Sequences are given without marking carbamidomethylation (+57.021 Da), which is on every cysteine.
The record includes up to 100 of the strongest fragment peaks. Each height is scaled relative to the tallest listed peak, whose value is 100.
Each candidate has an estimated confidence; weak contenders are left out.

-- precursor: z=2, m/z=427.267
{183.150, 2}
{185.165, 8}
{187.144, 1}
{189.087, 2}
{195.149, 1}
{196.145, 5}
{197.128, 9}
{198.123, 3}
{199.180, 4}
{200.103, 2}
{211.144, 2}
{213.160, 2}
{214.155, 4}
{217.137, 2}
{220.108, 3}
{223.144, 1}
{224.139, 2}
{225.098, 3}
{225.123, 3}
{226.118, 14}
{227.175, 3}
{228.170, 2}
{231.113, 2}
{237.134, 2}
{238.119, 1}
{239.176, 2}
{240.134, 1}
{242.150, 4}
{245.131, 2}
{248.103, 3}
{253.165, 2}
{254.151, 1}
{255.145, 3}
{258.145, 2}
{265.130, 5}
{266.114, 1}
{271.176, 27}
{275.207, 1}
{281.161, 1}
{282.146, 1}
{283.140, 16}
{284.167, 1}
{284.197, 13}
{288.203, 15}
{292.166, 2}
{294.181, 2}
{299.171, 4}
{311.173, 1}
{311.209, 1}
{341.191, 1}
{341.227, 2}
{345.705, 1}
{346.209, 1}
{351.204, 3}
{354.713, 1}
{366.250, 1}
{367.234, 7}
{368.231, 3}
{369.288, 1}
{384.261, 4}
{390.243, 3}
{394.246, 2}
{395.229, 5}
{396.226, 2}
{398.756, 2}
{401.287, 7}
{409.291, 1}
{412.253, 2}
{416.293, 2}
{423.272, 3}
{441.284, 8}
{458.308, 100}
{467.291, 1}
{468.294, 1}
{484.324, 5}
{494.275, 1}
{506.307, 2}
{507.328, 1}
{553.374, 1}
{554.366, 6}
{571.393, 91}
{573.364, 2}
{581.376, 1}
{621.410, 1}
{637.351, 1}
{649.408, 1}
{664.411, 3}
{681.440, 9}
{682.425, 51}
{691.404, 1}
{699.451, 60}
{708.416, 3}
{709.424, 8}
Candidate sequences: {"GPQLGLLR": "almost certain"}
Mods: none | Formula: C38H68N12O10 | Bonds covered: 6 of 7 | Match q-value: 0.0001 | Source protein: RNA helicase (LMXM_36_2130, E9ASZ0) | Residues: 218-225 | Residues whose order the peaks leave open: L7-R8
Matched peaks:
- int PQ-28, 198.123
- int LL-28, 199.180
- int QL-28, 214.155
- int PQ, 226.118
- int LL, 227.175
- int QL, 242.150
- a(3), 255.145
- b(3)-18, 265.130
- b(3)-17, 266.114
- y(2)-17, 271.176
- b(3), 283.140
- int LGL, 284.197
- y(2), 288.203
- int QLG, 299.171
- a(4), 368.231
- y(3)-17, 384.261
- y(7)-17(2+), 390.243
- b(4), 396.226
- y(7)(2+), 398.756
- y(3), 401.287
- int QLGL, 412.253
- y(4)-17, 441.284
- y(4), 458.308
- y(5)-17, 554.366
- y(5), 571.393
- y(6)-17, 682.425
- y(6), 699.451

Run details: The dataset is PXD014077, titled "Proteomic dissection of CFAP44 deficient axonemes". The origin of the sample is Leishmania mexicana MHOM/GT/2001/U1103. Experimental condition: strain: MHOM/GT/2001/U1103 Cas9 T7; material: flagellar skeletons (axonemes) of promastigotes; genotype: parental (Cas9 T7); extract: detergent- and salt-insoluble flagellar skeleton fraction. Enzyme used for proteolysis: trypsin. Acquisition: HCD on Q Exactive.